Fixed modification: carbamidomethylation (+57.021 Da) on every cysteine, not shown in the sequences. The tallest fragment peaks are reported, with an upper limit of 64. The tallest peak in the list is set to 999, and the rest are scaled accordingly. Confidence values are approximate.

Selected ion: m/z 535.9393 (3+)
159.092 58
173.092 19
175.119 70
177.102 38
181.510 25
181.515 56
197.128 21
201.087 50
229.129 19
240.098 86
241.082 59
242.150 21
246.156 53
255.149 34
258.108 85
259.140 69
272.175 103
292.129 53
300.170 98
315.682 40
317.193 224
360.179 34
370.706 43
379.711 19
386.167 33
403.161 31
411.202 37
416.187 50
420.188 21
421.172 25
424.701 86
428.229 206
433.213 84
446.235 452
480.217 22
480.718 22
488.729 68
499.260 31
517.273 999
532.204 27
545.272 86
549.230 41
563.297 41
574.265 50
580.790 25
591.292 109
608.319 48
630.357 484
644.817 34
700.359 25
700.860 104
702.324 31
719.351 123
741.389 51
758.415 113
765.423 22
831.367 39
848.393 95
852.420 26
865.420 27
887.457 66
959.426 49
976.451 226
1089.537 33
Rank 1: WLQYQEQLAEAAR
Reliability: 99%
PTMs: none | Cleavages seen: 11 of 12 | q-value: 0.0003 | From protein: Uncharacterized protein (CHLRE_16g669750v5, A0A2K3CUA6) | Taxon: Chlamydomonas reinhardtii | Precursor neutral mass: 1604.796 Da
Peak identities: 159.092 = W immonium; 173.092 = AE-CO internal; 175.119 = y1; 201.087 = AE internal; 229.129 = y2-NH3; 240.098 = QE-H2O internal; 242.150 = LQ internal; 246.156 = y2; 258.108 = QE internal; 259.140 = y5++; 272.175 = a2; 292.129 = QY internal; 300.170 = b2; 315.682 = y6++; 317.193 = y3; 370.706 = y7-H2O++; 379.711 = y7++; 386.167 = QEQ internal; 403.161 = YQE-H2O internal; 411.202 = b3-NH3; 420.188 = QYQ internal; 421.172 = YQE internal; 428.229 = b3; 446.235 = y4; 499.260 = y5-H2O; 517.273 = y5; 549.230 = QYQE internal; 563.297 = a4; 574.265 = b4-NH3; 580.790 = y10-H2O++; 591.292 = b4; 630.357 = y6; 644.817 = y11-H2O++; 702.324 = b5-NH3; 719.351 = b5; 741.389 = y7-NH3; 758.415 = y7; 831.367 = b6-NH3; 848.393 = b6; 887.457 = y8; 959.426 = b7-NH3; 976.451 = b7; 1089.537 = b8

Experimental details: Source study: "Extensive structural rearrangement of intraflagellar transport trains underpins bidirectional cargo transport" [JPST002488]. Source species: Chlamydomonas reinhardtii. Recorded for this sample: strain: CC-4422 (dhc1b-3, mt+); genotype: dhc1b-3 temperature-sensitive dynein-2 heavy chain mutant; material: cilia; treatment: 34 °C for 10 hours, in situ DSSO cross-linking; medium: Tris-acetate-phosphate (TAP); extract: DSSO cross-linked peptides, size exclusion chromatography fraction; fraction: SEC B12. The proteins had been digested by trypsin. Mass spectrometer: Orbitrap Eclipse.